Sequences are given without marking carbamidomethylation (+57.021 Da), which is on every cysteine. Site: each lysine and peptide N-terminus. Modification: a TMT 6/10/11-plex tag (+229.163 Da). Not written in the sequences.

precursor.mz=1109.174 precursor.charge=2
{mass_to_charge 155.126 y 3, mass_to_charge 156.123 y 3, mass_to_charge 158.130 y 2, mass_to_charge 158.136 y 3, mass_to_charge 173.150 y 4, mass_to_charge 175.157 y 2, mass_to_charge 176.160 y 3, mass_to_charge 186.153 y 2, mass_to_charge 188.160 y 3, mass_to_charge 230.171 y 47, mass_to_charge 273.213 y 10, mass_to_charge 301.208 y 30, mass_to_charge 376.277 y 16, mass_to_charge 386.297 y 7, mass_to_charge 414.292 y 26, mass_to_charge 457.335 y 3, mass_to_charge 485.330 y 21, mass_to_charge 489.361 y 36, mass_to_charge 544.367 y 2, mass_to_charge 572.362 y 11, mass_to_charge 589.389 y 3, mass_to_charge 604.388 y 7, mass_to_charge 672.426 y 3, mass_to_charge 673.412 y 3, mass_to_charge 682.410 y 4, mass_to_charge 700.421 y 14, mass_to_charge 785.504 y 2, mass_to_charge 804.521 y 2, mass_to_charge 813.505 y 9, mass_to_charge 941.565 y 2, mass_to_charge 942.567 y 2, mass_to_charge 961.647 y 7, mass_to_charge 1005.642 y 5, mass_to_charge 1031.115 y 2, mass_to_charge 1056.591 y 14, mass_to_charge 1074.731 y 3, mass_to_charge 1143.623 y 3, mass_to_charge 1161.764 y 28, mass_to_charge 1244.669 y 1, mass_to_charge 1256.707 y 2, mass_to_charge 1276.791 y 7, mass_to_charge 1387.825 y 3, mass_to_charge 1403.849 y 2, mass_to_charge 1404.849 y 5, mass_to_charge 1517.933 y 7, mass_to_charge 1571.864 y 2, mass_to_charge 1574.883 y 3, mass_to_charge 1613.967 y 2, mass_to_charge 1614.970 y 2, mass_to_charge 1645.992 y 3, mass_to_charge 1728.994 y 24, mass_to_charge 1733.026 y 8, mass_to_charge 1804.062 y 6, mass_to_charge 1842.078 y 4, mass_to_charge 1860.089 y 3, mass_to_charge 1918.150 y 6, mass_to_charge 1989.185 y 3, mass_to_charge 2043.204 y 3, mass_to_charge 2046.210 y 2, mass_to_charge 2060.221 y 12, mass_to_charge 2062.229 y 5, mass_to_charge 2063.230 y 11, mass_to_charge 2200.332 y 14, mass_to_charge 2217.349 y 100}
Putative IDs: {"ALASQLQDSLKDLK": "firm, 99%"}
Modifications: only the fixed ones; Theoretical neutral mass: 2216.3349 Da; Cleavages seen: 13 of 13; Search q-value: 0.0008; From protein: Vinculin (VCL, P18206); Protein positions: 571-584; Protein's organism: Homo sapiens
Peak labels: y1 376.28, y2 489.36, y3 604.39, y4 961.65, y5 1074.73, y6 1161.76, y7 1276.79, y8 1404.85, y9 1517.93, y10 1645.99, y11 1733.03, y12 1804.06, b1 301.21, b2 414.29, b3 485.33, b4 572.36, b5 700.42, b6 813.51, b7 941.57, b8 1056.59, b9 1143.62, b10 1256.71, b11 1613.97, b12 1728.99, b13 1842.08, y8-NH3 1387.83, b5-H2O 682.41, a1 273.21, a2 386.30, a3 457.34, a4 544.37, a5 672.43, p 2217.35, internal DSLK 673.41, tag ion 230.17, b7 isotope 942.57, b11 isotope 1614.97

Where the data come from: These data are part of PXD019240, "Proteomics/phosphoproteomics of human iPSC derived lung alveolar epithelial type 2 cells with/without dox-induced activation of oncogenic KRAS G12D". The sample comes from Homo sapiens. The sample: strain: iPSC line with NKX2-1 GFP and SFTPC tdTomato reporters; material: iPSC-derived alveolar epithelial type 2 cells; genotype: doxycycline-inducible KRAS G12D in AAVS1; extract: whole proteome; tmt mix: doxycycline vs vehicle. Digestion was done with trypsin. The mass spectrometer used for acquisition was Q Exactive HF-X. The software merged each recognised isotope cluster into one peak at charge 1.